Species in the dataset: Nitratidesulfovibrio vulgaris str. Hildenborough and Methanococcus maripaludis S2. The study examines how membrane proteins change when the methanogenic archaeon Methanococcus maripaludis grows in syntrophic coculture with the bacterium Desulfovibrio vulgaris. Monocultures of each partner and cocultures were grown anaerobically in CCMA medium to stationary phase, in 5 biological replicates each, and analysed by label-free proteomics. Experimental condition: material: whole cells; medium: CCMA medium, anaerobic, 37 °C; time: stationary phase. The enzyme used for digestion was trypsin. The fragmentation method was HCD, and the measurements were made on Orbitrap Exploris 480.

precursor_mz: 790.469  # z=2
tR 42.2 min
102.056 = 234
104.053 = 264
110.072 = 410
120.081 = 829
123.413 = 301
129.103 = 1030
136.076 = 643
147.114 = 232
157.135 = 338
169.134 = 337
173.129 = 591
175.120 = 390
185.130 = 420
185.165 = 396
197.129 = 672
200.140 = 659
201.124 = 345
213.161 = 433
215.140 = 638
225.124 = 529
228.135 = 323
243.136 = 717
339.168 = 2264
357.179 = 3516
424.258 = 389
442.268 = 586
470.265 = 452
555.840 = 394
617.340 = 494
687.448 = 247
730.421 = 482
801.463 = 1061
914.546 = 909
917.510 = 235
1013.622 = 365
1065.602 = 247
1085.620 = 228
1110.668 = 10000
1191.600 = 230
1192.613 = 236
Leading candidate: ELNIPVIALSQLNR
Estimated probability: 99%
Lower-ranked matches: none
PTMs: none
Formula: C70H122N20O21
Bonds covered: 9 of 13
From protein: Replicative DNA helicase (dnaB, Q72DH0)
Taxon: Nitratidesulfovibrio vulgaris
Observed mass: 1578.923 Da
Annotation:
102.056 = 234 a_1
104.053 = 264 ?
110.072 = 410 ?
120.081 = 829 ?
123.413 = 301 ?
129.103 = 1030 ?
136.076 = 643 ?
147.114 = 232 ?
157.135 = 338 internal IA-CO
169.134 = 337 internal PV-CO
173.129 = 591 internal LS-CO
175.120 = 390 y_1
185.130 = 420 internal IA
185.165 = 396 internal VI-CO
197.129 = 672 internal PV
200.140 = 659 internal LN-CO
201.124 = 345 internal LS
213.161 = 433 internal VI
215.140 = 638 a_2
225.124 = 529 b_2-H2O
228.135 = 323 internal LN
243.136 = 717 b_2
339.168 = 2264 b_3-H2O
357.179 = 3516 b_3
424.258 = 389 internal NIPV
442.268 = 586 a_4
470.265 = 452 b_4
555.840 = 394 y_10++
617.340 = 494 y_5
687.448 = 247 ?
730.421 = 482 y_6
801.463 = 1061 y_7
914.546 = 909 y_8
917.510 = 235 ?
1013.622 = 365 y_9
1065.602 = 247 ?
1085.620 = 228 ?
1110.668 = 10000 y_10
1191.600 = 230 ?
1192.613 = 236 ?